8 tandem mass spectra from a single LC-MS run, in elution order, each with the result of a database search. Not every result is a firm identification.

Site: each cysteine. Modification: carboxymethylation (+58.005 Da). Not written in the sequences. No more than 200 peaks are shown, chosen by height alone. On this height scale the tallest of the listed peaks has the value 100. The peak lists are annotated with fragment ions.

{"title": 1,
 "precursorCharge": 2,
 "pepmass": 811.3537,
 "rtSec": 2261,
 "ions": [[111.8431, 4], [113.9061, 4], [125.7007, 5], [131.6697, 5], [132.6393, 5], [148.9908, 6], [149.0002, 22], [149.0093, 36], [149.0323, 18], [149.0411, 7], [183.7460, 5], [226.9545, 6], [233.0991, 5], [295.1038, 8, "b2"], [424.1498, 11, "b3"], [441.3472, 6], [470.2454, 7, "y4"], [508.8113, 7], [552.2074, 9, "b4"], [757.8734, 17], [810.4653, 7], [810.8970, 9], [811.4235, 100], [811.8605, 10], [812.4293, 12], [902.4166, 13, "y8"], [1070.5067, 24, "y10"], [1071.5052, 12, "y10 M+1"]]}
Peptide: [Formyl]-HEEQPAPGYDTHGR
Assignment confidence: tentative, 40%

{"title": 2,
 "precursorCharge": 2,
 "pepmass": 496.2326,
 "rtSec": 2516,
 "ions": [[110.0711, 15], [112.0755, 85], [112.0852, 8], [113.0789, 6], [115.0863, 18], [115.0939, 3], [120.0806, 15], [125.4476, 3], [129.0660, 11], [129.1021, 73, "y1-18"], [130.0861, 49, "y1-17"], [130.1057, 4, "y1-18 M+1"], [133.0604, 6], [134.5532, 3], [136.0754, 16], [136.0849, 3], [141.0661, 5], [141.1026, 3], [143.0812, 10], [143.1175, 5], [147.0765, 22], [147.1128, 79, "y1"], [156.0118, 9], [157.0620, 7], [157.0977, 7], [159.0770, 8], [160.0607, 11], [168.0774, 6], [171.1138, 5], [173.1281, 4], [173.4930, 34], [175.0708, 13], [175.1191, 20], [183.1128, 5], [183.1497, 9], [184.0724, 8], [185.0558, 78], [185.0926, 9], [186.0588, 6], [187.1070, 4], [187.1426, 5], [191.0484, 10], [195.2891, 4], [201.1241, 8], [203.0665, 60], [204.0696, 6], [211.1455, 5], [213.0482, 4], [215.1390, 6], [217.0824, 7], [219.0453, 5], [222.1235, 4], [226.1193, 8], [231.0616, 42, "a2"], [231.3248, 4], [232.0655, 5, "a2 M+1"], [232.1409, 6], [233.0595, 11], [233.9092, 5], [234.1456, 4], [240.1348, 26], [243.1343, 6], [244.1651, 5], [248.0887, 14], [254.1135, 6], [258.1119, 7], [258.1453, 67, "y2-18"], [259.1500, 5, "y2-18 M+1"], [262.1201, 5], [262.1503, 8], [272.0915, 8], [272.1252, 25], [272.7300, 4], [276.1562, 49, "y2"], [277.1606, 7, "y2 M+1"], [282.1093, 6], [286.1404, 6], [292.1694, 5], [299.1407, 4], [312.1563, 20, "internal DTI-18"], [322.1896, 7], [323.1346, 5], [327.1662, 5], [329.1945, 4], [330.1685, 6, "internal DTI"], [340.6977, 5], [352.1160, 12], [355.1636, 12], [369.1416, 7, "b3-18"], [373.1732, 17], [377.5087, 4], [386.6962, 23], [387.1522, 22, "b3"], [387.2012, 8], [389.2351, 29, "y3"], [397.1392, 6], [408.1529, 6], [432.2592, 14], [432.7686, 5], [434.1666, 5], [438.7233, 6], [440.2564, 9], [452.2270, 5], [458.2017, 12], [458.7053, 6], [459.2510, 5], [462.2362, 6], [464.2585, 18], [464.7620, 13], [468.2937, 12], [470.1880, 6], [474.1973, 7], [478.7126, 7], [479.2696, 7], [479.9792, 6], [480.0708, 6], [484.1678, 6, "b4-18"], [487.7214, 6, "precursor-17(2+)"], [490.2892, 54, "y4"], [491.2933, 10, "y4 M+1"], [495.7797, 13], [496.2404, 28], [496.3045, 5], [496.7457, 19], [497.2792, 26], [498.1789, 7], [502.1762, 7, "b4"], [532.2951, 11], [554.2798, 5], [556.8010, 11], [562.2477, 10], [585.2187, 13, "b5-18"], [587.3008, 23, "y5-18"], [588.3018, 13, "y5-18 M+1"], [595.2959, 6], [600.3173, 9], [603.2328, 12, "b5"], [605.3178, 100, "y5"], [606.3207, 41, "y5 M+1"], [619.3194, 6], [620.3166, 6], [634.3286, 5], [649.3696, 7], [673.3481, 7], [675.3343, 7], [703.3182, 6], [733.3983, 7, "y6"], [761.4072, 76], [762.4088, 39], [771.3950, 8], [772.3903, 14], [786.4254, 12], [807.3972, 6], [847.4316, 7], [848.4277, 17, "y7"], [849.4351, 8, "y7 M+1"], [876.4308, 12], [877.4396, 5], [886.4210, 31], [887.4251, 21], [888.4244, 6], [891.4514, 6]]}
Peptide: [Formyl]-DDKDTIEK
Assignment confidence: tentative, 55%
Next best: DDK[Formyl]DTIEK [doubtful, 35%]

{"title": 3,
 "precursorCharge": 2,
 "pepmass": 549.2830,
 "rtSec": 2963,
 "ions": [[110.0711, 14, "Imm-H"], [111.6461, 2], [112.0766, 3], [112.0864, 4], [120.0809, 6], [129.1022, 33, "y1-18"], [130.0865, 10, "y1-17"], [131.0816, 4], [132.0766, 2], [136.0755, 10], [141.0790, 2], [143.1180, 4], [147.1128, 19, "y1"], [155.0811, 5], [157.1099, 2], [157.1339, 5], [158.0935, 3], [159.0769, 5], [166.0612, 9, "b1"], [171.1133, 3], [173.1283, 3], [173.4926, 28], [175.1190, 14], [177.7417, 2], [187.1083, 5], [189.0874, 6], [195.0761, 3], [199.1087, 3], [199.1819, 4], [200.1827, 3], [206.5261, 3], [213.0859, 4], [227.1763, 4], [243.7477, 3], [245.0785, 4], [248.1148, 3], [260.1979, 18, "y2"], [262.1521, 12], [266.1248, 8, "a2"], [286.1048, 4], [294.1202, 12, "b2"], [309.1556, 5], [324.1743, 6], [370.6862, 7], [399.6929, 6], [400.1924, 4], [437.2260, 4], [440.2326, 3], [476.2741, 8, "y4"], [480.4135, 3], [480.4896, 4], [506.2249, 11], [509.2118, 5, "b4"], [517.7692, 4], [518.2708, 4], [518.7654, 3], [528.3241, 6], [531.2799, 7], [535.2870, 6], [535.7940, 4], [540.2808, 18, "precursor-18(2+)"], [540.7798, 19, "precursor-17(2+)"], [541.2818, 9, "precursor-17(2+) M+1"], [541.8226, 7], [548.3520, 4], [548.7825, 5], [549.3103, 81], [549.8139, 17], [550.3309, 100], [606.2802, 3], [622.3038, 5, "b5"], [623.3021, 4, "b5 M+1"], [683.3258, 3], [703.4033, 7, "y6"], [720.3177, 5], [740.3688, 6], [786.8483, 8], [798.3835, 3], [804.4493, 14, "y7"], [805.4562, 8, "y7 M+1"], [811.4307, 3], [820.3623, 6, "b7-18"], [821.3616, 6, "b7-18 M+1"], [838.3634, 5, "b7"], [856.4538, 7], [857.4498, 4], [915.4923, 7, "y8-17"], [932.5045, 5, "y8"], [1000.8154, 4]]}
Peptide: [Formyl]-HQTNISELK
Assignment confidence: fairly confident, 85%
PTMs: formylation on the N-terminus | Formula: C46H76N14O17

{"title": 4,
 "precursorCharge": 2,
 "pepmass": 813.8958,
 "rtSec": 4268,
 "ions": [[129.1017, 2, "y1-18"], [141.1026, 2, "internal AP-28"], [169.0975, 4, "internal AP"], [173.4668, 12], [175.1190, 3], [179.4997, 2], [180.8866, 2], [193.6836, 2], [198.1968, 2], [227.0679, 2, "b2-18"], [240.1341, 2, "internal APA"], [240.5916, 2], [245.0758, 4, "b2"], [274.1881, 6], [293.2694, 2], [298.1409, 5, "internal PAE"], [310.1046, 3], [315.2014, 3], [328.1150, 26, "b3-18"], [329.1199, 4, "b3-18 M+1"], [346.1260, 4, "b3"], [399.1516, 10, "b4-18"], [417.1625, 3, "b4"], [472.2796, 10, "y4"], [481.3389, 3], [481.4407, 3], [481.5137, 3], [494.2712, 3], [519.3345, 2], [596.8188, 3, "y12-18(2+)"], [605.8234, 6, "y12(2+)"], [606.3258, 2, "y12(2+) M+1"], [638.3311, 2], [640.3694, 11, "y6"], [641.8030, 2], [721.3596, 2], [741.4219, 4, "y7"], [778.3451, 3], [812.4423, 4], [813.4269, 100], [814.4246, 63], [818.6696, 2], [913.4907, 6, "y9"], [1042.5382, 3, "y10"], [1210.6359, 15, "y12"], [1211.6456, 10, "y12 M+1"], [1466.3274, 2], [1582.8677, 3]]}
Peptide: [Formyl]-SETAPAETATPAPVEK
Assignment confidence: leaning, 70%
Next best: S[Formyl]ETAPAETATPAPVEK [doubtful, 15%]

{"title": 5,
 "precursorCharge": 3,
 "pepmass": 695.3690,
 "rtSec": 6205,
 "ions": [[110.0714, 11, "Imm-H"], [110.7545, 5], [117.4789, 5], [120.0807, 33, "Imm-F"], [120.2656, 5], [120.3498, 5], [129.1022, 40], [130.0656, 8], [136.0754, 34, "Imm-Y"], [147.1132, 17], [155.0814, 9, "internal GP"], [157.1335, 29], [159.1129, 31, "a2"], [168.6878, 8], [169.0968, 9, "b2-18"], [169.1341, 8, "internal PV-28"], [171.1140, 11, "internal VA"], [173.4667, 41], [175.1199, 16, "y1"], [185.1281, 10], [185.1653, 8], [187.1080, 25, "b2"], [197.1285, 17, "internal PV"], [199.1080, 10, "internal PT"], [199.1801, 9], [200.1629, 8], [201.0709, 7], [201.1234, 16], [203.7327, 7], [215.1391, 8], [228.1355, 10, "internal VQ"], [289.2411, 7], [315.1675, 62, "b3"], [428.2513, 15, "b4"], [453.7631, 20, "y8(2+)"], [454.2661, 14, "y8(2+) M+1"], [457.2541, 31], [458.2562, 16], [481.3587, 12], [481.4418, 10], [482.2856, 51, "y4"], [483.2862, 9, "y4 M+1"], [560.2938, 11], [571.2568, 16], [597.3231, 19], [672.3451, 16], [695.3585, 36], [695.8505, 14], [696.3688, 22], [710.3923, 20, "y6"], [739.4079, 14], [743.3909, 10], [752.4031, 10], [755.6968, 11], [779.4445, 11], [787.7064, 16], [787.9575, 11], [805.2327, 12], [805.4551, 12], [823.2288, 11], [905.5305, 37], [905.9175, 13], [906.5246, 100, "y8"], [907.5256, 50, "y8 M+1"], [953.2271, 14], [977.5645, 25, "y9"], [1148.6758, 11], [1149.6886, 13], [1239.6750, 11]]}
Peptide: SVQLYGPTNFAPVIN[Deamidated]HVAR
Assignment confidence: fairly confident, 90%
PTMs: deamidation on N15 | Formula: C95H146N26O27

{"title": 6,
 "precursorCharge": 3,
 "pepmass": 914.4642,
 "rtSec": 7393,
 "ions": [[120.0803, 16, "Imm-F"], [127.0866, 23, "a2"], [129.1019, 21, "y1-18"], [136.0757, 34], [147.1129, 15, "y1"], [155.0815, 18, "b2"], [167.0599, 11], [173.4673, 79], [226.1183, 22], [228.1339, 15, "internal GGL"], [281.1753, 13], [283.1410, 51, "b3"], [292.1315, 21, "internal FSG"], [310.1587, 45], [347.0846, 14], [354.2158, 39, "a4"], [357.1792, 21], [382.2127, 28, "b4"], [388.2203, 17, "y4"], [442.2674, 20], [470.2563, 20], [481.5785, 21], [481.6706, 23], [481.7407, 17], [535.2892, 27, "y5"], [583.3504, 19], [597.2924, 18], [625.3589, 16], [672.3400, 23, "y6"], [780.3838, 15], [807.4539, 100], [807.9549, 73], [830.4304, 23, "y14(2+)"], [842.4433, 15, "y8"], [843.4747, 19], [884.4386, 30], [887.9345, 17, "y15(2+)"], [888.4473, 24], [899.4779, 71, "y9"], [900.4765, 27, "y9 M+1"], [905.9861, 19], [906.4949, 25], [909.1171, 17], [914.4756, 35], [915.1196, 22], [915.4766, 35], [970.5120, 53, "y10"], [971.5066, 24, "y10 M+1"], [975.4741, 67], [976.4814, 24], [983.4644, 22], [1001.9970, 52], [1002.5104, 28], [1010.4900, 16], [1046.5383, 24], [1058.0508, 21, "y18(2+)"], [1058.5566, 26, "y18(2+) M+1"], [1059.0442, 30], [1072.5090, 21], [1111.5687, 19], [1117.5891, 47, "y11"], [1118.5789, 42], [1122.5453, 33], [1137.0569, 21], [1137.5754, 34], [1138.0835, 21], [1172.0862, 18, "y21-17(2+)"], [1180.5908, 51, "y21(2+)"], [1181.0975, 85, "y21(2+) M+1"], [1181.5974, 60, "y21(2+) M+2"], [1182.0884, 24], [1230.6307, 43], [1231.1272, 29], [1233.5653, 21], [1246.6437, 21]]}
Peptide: GPQVSSALNLDTSK[Biotin]FAGGLHFSGPK
Assignment confidence: fairly confident, 85%
PTMs: biotinylation on K14 | Formula: C122H189N33O37S

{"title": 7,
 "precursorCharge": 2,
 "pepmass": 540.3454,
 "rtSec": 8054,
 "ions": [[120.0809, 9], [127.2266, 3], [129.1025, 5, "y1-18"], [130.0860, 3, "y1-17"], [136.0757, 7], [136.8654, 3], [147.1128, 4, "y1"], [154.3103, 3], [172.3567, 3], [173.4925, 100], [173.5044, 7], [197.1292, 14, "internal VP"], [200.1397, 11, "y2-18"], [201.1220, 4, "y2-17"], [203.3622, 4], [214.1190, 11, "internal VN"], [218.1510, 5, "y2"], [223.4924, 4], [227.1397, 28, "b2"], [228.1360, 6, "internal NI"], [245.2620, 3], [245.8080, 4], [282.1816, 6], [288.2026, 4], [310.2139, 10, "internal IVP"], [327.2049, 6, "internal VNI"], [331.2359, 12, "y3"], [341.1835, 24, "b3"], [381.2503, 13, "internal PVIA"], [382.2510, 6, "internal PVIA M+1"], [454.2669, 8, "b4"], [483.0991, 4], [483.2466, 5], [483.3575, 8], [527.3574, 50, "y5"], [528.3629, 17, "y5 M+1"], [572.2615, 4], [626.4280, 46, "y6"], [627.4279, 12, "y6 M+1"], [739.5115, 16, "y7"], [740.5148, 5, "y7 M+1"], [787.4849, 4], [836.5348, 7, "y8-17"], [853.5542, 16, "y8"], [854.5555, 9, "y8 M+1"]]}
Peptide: [Formyl]-VVNIVPVIAK
Assignment confidence: fairly confident, 85%
PTMs: formylation on the N-terminus | Formula: C51H90N12O13

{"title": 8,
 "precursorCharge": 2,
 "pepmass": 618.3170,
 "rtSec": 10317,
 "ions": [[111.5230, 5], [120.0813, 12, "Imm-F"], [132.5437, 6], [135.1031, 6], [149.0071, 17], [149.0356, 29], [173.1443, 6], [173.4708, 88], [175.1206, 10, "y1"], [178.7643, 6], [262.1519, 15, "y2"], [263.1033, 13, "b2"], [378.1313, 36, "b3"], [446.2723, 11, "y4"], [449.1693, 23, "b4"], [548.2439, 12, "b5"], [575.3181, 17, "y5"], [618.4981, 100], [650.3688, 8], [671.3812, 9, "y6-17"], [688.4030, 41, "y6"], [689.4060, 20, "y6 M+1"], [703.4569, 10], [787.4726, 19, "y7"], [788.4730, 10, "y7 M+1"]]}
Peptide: [Formyl]-SFDAVLEALSR
Assignment confidence: fairly confident, 85%
PTMs: formylation on the N-terminus | Formula: C54H86N14O19

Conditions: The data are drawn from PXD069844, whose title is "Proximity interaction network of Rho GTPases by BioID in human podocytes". Organism(s): Homo sapiens. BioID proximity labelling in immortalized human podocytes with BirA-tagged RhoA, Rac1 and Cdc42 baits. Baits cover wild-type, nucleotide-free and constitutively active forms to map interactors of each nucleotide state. Conditions of this sample: material: immortalized podocytes, streptavidin pulldown; treatment: BioID bait Rac1; genotype: nucleotide-free mutant. Protease: trypsin. Measured on Orbitrap Fusion.